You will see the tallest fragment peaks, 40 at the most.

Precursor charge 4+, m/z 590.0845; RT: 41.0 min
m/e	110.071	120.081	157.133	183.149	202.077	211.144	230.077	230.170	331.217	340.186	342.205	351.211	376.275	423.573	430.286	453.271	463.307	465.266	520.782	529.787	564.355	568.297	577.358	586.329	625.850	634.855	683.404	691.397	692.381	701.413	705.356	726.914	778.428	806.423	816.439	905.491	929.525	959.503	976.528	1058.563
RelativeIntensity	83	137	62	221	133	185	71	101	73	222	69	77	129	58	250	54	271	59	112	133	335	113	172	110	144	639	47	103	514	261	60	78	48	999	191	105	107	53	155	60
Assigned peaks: {"376.275": "y1 +K(+229.16)", "463.307": "y2 +S", "564.355": "y3 +T", "701.413": "y4 +H", "351.211": "y4^2", "816.439": "y5 +D", "929.525": "y6 +L", "465.266": "y6^2", "1058.563": "y7 +E", "529.787": "y7^2", "586.329": "y8^2 +L", "634.855": "y9^2 +P", "423.573": "y9^3", "691.397": "y10^2 +L", "726.914": "y11^2 +A", "331.217": "b1 +(+229.16)-T", "430.286": "b2 +V", "577.358": "b3 +F", "692.381": "b4 +D", "806.423": "b5 +N", "905.491": "b6 +V", "976.528": "b7 +A", "683.404": "y4-18", "342.205": "y4-18^2", "520.782": "y7-18^2", "625.850": "y9-18^2", "959.503": "b7-17", "778.428": "a5", "183.149": "int LP-28", "211.144": "int LP", "230.077": "int DN", "340.186": "int PLE", "453.271": "int LPLE", "568.297": "int PLELD", "705.356": "int PLELDH", "110.071": "imm H", "120.081": "imm F", "230.170": "whole tag"}
Best candidate: (+229.16)-TVFDNVALPLELDHTSK(+229.16)
Est. probability: 99%
Mods: a TMT 6/10/11-plex tag on the N-terminus and a TMT 6/10/11-plex tag on K17
Molecular formula: C101[13C]8H175N23[15N]2O32
Mass error: +1.9 ppm
Backbone bonds with an ion: 16 of 16
From protein: Cell division ATP-binding protein FtsE (EU348_06785, A0A411DKK5)
Order not fixed by the main ion series: none

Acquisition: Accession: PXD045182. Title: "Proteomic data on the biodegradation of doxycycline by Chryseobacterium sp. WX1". Source organism: Chryseobacterium sp. P567. Cells lysed in 8 M urea/1% SDS with sonication, BCA quantified, reduced, alkylated, digested; peptides TMT-labelled, pooled, fractionated by high-pH C18 UPLC; fractions analysed on Orbitrap Exploris 480. Recorded for this sample: strain: WX1; material: cells; time: 24 h; medium: doxycycline degradation medium. Protease used: trypsin. Instrument: Orbitrap Exploris 480; fragmentation: HCD.